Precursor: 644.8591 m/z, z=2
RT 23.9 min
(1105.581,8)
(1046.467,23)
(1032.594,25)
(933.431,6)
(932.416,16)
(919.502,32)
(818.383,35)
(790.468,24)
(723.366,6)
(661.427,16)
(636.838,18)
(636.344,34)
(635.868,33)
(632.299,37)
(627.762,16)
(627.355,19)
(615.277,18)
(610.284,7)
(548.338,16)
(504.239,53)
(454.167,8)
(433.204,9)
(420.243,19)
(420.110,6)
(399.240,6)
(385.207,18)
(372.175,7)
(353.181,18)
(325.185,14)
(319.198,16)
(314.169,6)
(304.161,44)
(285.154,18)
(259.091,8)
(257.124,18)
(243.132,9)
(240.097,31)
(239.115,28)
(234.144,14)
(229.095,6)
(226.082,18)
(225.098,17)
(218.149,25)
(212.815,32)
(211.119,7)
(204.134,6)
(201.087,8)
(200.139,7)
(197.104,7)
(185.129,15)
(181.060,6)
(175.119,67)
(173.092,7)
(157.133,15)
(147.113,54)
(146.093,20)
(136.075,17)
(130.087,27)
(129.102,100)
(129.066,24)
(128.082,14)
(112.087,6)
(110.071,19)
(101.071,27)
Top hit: QQIEELKTTAK
Estimated probability: 0.99
PTMs: none
Chemical formula: C55H97N15O20
Fragment assignments: a(1) 101.071, y(1)-18 129.102, y(1)-17 130.087, y(1) 147.113, y(2)-18 200.139, y(2) 218.149, b(2)-18 239.115, b(2)-17 240.097, b(2) 257.124, y(3) 319.198, b(3)-17 353.181, internal IEE 372.175, y(4) 420.243, y(5) 548.338, b(5)-18 610.284, p-17(2+) 636.344, y(6) 661.427, b(6)-18 723.366, y(7) 790.468, y(8) 919.502, y(9) 1032.594
Looks chimeric with: QNNNWQAEER, 2+, precursor 644.79. Ions: y(1) 175.119, y(2) 304.161, y(3) 433.204, y(4) 504.239, y(5) 632.299, y(6) 818.383, y(7) 932.416, y(8) 1046.467

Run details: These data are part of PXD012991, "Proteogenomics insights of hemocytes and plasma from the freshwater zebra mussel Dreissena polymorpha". The sample is from Dreissena polymorpha. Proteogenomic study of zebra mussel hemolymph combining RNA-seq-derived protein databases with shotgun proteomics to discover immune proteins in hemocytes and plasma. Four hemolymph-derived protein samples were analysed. Proteolysis was carried out with trypsin. Data acquired on Q Exactive.